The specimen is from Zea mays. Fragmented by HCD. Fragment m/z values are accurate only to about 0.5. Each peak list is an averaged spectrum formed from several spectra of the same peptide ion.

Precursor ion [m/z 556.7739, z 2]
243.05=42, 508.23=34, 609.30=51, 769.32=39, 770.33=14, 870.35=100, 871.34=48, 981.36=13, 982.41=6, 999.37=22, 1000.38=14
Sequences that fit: {"LETC(+57.02)TAVYR": "99%"}
Mods: carbamidomethylation on C4
Monoisotopic mass: 1111.5332 Da
Intensity explained: 98%
Cleavages seen: 5 of 8
Order not shown by the fragments: A6-R9
Marked peaks: 243.05 b2, 508.23 y4, 609.30 y5, 769.32 y6, 770.33 y6 13C, 870.35 y7, 871.34 y7 13C, 981.36 y8-18, 999.37 y8, 1000.38 y8 13C